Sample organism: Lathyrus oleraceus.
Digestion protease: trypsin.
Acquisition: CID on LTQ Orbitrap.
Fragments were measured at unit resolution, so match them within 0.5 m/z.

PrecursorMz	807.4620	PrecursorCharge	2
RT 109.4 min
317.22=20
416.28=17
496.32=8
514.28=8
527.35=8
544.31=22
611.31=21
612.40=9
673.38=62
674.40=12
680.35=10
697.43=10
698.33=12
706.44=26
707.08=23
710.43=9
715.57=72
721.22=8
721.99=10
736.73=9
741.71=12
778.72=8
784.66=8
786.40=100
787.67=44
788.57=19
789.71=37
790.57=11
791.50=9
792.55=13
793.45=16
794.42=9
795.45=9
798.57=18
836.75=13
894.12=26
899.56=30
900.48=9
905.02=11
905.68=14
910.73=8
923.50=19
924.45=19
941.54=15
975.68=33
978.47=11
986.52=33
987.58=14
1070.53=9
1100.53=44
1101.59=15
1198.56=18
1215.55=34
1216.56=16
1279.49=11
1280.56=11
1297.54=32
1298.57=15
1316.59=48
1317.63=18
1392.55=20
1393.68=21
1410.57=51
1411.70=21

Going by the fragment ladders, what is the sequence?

Taking the precursor at m/z 807.4620 with its charge of 2+, we get a neutral mass of 1612.909 Da.

y ions read from the C-terminal end; the starting point is water plus a proton (19.018):
y? 317.22: +298.20 = an unread stretch
y? 416.28: +99.06 = V
y? 544.31: +128.03 = K/Q
y? 673.38: +129.07 = E
y? 786.40: +113.02 = L/I
y? 899.56: +113.16 = L/I
y? 986.52: +86.96 = S
y? 1100.53: +114.01 = N
y? 1215.55: +115.02 = D
y? 1316.59: +101.04 = T
Final y -> MH+: 297.33 = an unread stretch

The b ladder begins at 1.007 (a proton) and is read from the N-terminus:
b? 514.28: +513.27 = an unread stretch
b? 941.54: +427.26 = an unread stretch
b? 1070.53: +128.99 = E
b? 1198.56: +128.03 = K/Q
b? 1297.54: +98.98 = V
b? 1410.57: +113.03 = L/I
MH+ less water exceeds the last b ion by 185.34, corresponding to a gap that could be A + N, or G + K/Q

Together the steps give <297.33>TDNSLLE(K/Q)VL<185.34>, with each open stretch written as its mass. Read L as L or I.

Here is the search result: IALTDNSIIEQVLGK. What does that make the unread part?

IAL weighs 297.205, for the gap of 297.33.
GK weighs 185.116, for the gap of 185.34.
Whole peptide: calculated 1612.904 Da, measured 1612.909.

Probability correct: 0.99
Ion assignments: 786.40 = y7; 715.57 = y13(2+); 673.38 = y6; 1410.57 = b13; 1316.59 = y12; 1100.53 = y10; 1215.55 = y11; 986.52 = y9; 1297.54 = b12; 899.56 = y8; 544.31 = y5; 1393.68 = b13-17; 1411.70 = b13 M+1; 611.31 = b6-17; 317.22 = y3; 923.50 = b9-18; 1317.63 = y12 M+1; 798.57 = precursor-18(2+); 1198.56 = b11; 416.28 = y4; 1216.56 = y11 M+1; 1298.57 = b12 M+1; 941.54 = b9; 1101.59 = y10 M+1; 987.58 = y9 M+1; 674.40 = y6 M+1; 698.33 = b7-17; 1279.49 = b12-18; 697.43 = b7-18; 1070.53 = b10; 900.48 = y8 M+1; 612.40 = b6-17 M+1; 527.35 = y5-17; 496.32 = b5-18; 514.28 = b5